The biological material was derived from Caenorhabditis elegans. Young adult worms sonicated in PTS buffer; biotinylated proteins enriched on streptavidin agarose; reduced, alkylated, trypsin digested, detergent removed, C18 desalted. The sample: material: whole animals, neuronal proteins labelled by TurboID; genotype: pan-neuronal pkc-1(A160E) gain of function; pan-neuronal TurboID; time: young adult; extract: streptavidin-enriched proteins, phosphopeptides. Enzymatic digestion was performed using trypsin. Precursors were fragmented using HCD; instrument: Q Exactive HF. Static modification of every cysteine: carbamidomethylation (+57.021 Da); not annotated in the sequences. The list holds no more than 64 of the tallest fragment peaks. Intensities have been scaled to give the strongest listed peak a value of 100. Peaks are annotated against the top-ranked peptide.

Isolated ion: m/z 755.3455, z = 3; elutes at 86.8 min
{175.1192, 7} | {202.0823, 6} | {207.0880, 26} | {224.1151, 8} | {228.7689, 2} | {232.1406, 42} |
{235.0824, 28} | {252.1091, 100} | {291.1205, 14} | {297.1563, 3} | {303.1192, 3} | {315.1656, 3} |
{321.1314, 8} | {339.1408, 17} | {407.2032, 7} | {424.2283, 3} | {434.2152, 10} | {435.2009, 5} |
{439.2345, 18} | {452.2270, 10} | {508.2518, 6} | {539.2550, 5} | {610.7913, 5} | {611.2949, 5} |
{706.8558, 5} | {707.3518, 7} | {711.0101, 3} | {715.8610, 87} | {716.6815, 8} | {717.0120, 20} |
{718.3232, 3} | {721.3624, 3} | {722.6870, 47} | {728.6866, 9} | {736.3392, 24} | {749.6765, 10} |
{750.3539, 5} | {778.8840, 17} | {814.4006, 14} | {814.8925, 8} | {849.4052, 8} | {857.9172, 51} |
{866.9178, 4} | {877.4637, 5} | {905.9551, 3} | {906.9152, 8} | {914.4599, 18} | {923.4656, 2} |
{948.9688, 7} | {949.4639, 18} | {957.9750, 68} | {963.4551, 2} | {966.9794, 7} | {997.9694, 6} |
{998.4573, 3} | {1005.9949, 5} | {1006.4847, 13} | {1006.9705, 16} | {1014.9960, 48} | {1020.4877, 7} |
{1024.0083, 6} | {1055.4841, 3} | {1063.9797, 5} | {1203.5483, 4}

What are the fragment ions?
y1 175.1192, NS internal 202.0823, a2 224.1151, y2 232.1406, b2-NH3 235.0824, b2 252.1091, NSI-H2O internal 297.1563, NSI internal 315.1656, b3-H2O 321.1314, b3 339.1408, a4 424.2283, b4-H2O 434.2152, b4-NH3 435.2009, y7 2+ 439.2345, b4 452.2270, y4 508.2518, b5 539.2550, y10 2+ 610.7913, y10 2+ 13C 611.2949, y12-H2O 2+ 706.8558, y12-NH3 2+ 707.3518, y12 2+ 715.8610, y6 721.3624, parent-H3PO4 3+ 722.6870, b8-H3PO4 736.3392, parent-NH3 3+ 749.6765, y14-H3PO4 2+ 778.8840, y15-H3PO4 2+ 814.4006, y16-H3PO4 2+ 857.9172, y7 877.4637, y17-H3PO4 2+ 914.4599, y18-H3PO4 2+ 957.9750, y17 2+ 963.4551, y18-NH3 2+ 998.4573, y18 2+ 1006.9705, y19-H3PO4 2+ 1014.9960, y19 2+ 1063.9797, y10-NH3 1203.5483

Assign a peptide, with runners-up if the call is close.
HNSISAGS[Phospho]PLNNDRNVFEGR
Probability: 99%